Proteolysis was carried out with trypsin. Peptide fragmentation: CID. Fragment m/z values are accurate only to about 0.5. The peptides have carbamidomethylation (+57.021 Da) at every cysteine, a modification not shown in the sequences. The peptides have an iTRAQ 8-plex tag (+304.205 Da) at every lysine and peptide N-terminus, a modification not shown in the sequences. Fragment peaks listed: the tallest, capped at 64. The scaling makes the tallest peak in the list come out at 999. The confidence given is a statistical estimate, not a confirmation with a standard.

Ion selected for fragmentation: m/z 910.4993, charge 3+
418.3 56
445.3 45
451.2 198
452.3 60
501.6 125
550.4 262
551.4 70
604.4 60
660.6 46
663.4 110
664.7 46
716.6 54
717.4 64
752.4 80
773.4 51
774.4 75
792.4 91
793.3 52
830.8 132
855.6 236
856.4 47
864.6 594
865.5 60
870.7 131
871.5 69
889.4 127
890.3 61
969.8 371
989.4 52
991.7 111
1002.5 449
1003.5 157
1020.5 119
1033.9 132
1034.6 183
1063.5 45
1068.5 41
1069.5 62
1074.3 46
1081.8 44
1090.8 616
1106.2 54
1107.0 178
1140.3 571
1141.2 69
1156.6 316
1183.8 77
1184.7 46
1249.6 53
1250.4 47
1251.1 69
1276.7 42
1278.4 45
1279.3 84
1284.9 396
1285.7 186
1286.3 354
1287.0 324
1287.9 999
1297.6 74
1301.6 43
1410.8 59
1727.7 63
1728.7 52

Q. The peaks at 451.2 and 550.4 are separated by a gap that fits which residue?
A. The separation is 99.2, consistent with valine (V) at residue mass 99.1.

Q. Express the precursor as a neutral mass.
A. The expression (m/z − 1.00728) × 3 evaluates to 2728.476 Da.

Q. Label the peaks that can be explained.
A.
451.2	y1 +K
550.4	y2 +V
663.4	y3 +L
792.4	y4 +E
1020.5	y6 +LD
1183.8	y7 +Y
1297.6	y8 +N
1410.8	y9 +I
864.6	y12(2+) +PGY
989.4	y14(2+) +HI
752.4	b4
889.4	b5 +H
1002.5	b6 +I
501.6	b6(2+)
1156.6	b8 +PG
717.4	b10(2+) +YI
969.8	b14(2+)
1033.9	b15(2+) +E
1090.8	b16(2+) +L
1140.3	b17(2+) +V
1301.6	b9-H2O
855.6	b12(2+) or y12-H2O(2+)
452.3	y1 iso1
551.4	y2 iso1
793.3	y4 iso1
890.3	b5 iso1
1184.7	y7 iso1

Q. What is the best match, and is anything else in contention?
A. CTVSHIPGYINYLDELVK (almost certain)